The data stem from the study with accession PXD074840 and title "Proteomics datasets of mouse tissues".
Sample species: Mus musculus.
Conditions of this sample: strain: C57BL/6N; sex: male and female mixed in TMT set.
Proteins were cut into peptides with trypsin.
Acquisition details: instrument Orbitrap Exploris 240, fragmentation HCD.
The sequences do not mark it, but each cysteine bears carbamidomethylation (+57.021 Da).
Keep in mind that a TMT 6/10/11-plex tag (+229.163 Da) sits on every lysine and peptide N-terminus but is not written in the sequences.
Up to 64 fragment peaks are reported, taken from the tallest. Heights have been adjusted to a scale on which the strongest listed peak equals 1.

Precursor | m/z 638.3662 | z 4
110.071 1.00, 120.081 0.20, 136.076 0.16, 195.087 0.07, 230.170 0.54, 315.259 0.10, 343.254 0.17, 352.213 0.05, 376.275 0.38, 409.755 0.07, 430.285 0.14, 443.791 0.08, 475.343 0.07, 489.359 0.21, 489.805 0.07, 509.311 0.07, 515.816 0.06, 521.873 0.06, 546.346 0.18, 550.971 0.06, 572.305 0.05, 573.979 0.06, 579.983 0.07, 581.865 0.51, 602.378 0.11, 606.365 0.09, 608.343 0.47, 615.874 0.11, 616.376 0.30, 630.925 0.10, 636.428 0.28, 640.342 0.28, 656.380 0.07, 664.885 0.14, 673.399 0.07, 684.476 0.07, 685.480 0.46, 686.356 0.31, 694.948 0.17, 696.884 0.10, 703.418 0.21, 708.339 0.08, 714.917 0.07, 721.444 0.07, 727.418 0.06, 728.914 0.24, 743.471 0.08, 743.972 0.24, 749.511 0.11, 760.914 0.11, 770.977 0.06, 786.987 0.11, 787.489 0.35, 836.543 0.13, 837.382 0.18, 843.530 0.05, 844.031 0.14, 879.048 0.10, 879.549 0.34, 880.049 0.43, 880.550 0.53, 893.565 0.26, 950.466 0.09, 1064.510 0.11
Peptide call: LKGEMM(ox)DLQHGSLFLK (0.90); alternatively LKGEM(ox)MDLQHGSLFLK (0.10)
Localization is not certain.
Mods: oxidation on M6
Elemental formula: C106[13C]12H195N24[15N]3O30S2
Calculated mass: 2549.4318 Da
Precursor mass error: +1.5 ppm
Explained intensity: 35%
Backbone bonds with an ion: 12 of 15
Protein match: L-lactate dehydrogenase A chain (Ldha, P06151)
Location: 58-73
Taxon: Mus musculus
Observed mass: 2549.436 Da
Matched peaks (best match):
110.071 1.00 <imm(H)>, 120.081 0.20 <imm(F)>, 136.076 0.16 <unassigned>, 195.087 0.07 <unassigned>, 230.170 0.54 <cleaved tag>, 315.259 0.10 <a1>, 343.254 0.17 <b1>, 352.213 0.05 <unassigned>, 376.275 0.38 <y1>, 409.755 0.07 <unassigned>, 430.285 0.14 <unassigned>, 443.791 0.08 <b4++>, 475.343 0.07 <unassigned>, 489.359 0.21 <y2>, 489.805 0.07 <unassigned>, 509.311 0.07 <b5++>, 515.816 0.06 <y7++>, 521.873 0.06 <unassigned>, 546.346 0.18 <unassigned>, 550.971 0.06 <unassigned>, 572.305 0.05 <b11+++>, 573.979 0.06 <unassigned>, 579.983 0.07 <unassigned>, 581.865 0.51 <unassigned>, 602.378 0.11 <unassigned>, 606.365 0.09 <unassigned>, 608.343 0.47 <unassigned>, 615.874 0.11 <unassigned>, 616.376 0.30 <unassigned>, 630.925 0.10 <unassigned>, 636.428 0.28 <y3>, 640.342 0.28 <b7++>, 656.380 0.07 <unassigned>, 664.885 0.14 <unassigned>, 673.399 0.07 <unassigned>, 684.476 0.07 <unassigned>, 685.480 0.46 <unassigned>, 686.356 0.31 <unassigned>, 694.948 0.17 <unassigned>, 696.884 0.10 <b8++>, 703.418 0.21 <unassigned>, 708.339 0.08 <unassigned>, 714.917 0.07 <unassigned>, 721.444 0.07 <unassigned>, 727.418 0.06 <unassigned>, 728.914 0.24 <unassigned>, 743.471 0.08 <unassigned>, 743.972 0.24 <unassigned>, 749.511 0.11 <y4>, 760.914 0.11 <b9++>, 770.977 0.06 <unassigned>, 786.987 0.11 <unassigned>, 787.489 0.35 <unassigned>, 836.543 0.13 <y5>, 837.382 0.18 <unassigned>, 843.530 0.05 <unassigned>, 844.031 0.14 <unassigned>, 879.048 0.10 <unassigned>, 879.549 0.34 <unassigned>, 880.049 0.43 <unassigned>, 880.550 0.53 <unassigned>, 893.565 0.26 <y6>, 950.466 0.09 <unassigned>, 1064.510 0.11 <unassigned>